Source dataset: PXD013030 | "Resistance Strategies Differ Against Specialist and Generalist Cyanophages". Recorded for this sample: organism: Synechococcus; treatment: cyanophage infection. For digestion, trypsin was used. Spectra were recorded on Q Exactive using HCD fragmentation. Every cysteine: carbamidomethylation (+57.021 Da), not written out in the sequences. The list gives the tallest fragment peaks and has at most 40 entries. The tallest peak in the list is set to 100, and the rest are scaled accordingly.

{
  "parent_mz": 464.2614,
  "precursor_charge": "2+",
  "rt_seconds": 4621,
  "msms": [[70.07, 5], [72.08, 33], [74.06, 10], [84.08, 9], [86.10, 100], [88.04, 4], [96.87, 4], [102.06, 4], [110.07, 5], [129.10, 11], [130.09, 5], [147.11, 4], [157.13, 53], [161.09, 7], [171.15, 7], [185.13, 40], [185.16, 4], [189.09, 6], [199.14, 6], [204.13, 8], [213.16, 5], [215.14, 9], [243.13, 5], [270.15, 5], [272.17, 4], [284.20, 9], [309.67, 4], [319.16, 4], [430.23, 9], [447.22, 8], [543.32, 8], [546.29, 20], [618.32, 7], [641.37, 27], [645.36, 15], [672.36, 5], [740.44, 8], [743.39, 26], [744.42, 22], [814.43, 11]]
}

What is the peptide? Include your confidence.
LAAELGPEK
Reliability: 99%

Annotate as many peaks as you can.
86.10 is imm L/I, 157.13 is a2, 185.13 is b2, 743.39 is y7, 814.43 is y8, 129.10 is y1-H2O, 215.14 is int(EL-CO), 84.08 is imm K-NH3, 430.23 is y4, 543.32 is y5, 70.07 is imm P, 243.13 is int(EL), 672.36 is y6, 130.09 is y1-NH3, 102.06 is imm E, 147.11 is y1

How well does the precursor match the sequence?
By calculation the m/z is 464.2609, which means an error of +1.0 ppm.

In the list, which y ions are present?
y1, y4, y5, y6, y7 and y8.